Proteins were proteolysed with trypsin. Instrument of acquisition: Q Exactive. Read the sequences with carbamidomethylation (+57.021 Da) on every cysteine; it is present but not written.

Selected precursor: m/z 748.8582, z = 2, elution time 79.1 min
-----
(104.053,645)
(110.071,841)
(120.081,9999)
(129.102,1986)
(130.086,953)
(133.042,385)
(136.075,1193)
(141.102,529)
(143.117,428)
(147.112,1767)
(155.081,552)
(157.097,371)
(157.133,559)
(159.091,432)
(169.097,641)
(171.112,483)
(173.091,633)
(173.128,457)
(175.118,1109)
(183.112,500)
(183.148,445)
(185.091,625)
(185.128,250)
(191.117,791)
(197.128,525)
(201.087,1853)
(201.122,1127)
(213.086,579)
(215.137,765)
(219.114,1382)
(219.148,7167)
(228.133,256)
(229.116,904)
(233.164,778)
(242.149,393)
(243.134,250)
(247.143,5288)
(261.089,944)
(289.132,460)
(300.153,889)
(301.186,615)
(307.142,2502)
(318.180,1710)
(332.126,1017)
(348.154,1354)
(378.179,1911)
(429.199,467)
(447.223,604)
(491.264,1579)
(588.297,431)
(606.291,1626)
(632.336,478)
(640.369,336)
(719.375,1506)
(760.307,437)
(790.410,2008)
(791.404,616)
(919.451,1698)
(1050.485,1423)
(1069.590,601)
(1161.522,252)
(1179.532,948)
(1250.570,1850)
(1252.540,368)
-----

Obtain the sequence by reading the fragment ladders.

The uncharged mass of the precursor at m/z 748.8582 (2+) is 1495.702 Da.

For the y series, read from the C-terminus and start from water plus a proton (19.018):
y1 147.112: +128.094 = K
y2 307.142: +160.030 = C(+57.02)
y3 378.179: +71.037 = A
y4 491.264: +113.085 = L/I
y5 606.291: +115.027 = D
y6 719.375: +113.084 = L/I
y7 790.410: +71.035 = A
y8 919.451: +129.041 = E
y9 1050.485: +131.034 = M
y10 1179.532: +129.047 = E
y11 1250.570: +71.038 = A
Subtracting the last y ion from MH+: 246.14 = maybe F + V; order not shown

b ladder as read from the N-terminus, with a proton (1.007) as the base:
b2 247.143: +246.136 = maybe F + V; order not shown
b3 318.180: +71.037 = A
b4 447.223: +129.043 = E

That gives [gap 246.136]AEMEALDLACK; these steps do not settle the rest. I and L are not distinguished.

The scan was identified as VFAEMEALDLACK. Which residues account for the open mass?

246.136 Da is VF, whose residues add up to 246.137.
Calculated mass 1495.705 Da; observed 1495.702 Da.

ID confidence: 0.99
Assigned peaks: M immonium 104.053, F immonium 120.081, y1-H2O 129.102, y1-NH3 130.086, C(cam) immonium 133.042, y1 147.112, int(AL-CO) 157.133, int(AE-CO) 173.091, int(AL) 185.128, int(FA-CO) 191.117, int(AE) 201.087, int(LD-CO) 201.122, int(FA) 219.114, a2 219.148, int(LD) 229.116, b2 247.143, int(EM) 261.089, y2-H2O 289.132, int(ALD) 300.153, y2 307.142, b3 318.180, int(AEM) 332.126, int(FAE) 348.154, y3 378.179, int(EALD) 429.199, b4 447.223, y4 491.264, y5 606.291, y6 719.375, y7 790.410, y8 919.451, y9 1050.485, y10-H2O 1161.522, y10 1179.532, y11 1250.570